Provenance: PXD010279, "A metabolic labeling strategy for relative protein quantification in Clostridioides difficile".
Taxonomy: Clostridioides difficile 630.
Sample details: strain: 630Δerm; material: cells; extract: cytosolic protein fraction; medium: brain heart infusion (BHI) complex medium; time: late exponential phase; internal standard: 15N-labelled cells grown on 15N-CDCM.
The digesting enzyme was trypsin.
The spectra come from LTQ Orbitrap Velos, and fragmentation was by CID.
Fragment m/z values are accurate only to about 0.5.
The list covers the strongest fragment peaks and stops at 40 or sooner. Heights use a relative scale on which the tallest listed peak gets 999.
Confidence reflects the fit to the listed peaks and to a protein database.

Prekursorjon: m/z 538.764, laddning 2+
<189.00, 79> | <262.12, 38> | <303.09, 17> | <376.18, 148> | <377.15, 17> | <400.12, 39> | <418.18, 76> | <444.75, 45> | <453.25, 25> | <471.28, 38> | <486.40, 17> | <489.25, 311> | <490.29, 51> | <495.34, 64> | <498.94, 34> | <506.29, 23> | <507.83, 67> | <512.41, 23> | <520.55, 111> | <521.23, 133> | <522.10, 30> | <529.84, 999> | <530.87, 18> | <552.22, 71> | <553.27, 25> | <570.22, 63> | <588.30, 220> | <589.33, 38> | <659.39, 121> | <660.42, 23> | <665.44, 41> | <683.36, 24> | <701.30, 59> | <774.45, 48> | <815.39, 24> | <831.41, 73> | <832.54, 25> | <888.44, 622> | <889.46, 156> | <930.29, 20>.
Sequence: STGGDAVINDK
Conf.: very high
Elemental formula: C43H73N13O19 | Calculated mass: 1075.5146 Da | Matched intensity: 83% | Cleavages seen: 9 of 10 | Protein match: Peptidase, M20D family (CD630_21730, Q185W0) | Protein's organism: Clostridioides difficile | Observed mass: 1075.513 Da | Order not shown by the fragments: A6-V7
Matched peaks:
b2+: 189.00
y2+: 262.12
b4+: 303.09
y3+: 376.18
y3+ M+1: 377.15
b5-H2O+: 400.12
b5+: 418.18
y9++: 444.75
y4+: 489.25
y4+ M+1: 490.29
y10++: 495.34
precursor-H2O++: 529.84
b7-H2O+: 570.22
y5+ or b7+: 588.30
y6+: 659.39
y6+ M+1: 660.42
b8-H2O+: 683.36
b8+: 701.30
y7+: 774.45
b9+: 815.39
y8+: 831.41
y8+ M+1: 832.54
y9+: 888.44
y9+ M+1: 889.46
b10+: 930.29